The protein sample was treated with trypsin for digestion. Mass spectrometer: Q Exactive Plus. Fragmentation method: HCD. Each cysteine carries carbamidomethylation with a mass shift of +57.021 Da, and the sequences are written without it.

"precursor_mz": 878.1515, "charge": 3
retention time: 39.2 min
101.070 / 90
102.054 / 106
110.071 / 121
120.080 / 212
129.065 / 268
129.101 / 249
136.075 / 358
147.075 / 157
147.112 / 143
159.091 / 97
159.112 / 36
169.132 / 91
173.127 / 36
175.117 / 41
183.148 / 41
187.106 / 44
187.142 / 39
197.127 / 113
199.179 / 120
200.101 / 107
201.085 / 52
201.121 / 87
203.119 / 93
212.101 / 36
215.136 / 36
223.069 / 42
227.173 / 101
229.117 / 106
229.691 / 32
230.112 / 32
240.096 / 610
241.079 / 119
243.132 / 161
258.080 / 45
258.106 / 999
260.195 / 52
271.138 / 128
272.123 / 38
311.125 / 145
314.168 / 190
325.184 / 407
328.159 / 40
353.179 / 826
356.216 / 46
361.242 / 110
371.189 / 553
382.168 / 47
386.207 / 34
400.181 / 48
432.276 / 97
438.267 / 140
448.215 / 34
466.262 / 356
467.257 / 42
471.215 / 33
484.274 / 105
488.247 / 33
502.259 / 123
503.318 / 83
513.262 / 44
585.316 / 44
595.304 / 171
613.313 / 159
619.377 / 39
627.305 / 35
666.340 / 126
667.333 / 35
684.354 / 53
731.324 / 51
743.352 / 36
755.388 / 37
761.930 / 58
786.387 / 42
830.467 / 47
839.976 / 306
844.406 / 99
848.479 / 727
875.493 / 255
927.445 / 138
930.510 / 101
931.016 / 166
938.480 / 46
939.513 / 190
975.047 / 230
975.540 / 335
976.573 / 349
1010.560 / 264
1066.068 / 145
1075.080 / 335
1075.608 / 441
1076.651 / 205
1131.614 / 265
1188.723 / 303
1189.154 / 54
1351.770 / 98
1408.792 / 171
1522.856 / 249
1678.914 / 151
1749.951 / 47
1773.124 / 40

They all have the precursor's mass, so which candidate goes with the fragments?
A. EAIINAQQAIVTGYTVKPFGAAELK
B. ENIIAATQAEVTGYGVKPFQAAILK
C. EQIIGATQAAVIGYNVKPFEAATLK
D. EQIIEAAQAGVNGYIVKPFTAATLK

D, i.e. EQIIEAAQAGVNGYIVKPFTAATLK.

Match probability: 99%
Assignments: {"258.106": "b2+", "353.179": "b3-H2O+", "848.479": "y8+", "240.096": "b2-H2O+", "371.189": "b3+", "136.075": "imm Y", "466.262": "b4-H2O+", "976.573": "y9+", "1075.080": "y21++", "839.976": "y16++", "1188.723": "y11+", "129.065": "AG internal", "1131.614": "y22++", "1010.560": "y20++", "875.493": "y17++", "1522.856": "y14+", "129.101": "y1-H2O+", "975.047": "y19++", "120.080": "imm F", "939.513": "y18++", "314.168": "IEA internal", "595.304": "b5-H2O+", "1408.792": "y13+", "931.016": "y18-NH3++", "243.132": "IE internal", "613.313": "b5+", "1066.068": "y21-H2O++", "147.112": "y1+", "271.138": "AAQ internal", "666.340": "b6-H2O+", "199.179": "II-CO internal", "241.079": "b2-NH3+", "197.127": "TL-H2O internal", "361.242": "y3+", "200.101": "AQ internal", "102.054": "a1+", "484.274": "b4+", "930.510": "y18-H2O++", "227.173": "II internal", "1351.770": "y12+", "432.276": "y4+", "101.070": "imm Q", "503.318": "y5+", "761.930": "y14++", "684.354": "b6+", "201.085": "EA internal", "260.195": "y2+", "400.181": "EAAQ internal", "830.467": "y8-H2O+", "356.216": "IIE internal", "585.316": "a5+", "328.159": "AQAG internal", "187.142": "TL-CO internal", "272.123": "EAA internal", "755.388": "b7+", "215.136": "TL internal", "667.333": "b6-NH3+", "448.215": "NGYI internal", "488.247": "PFTAA internal", "230.112": "a2+"}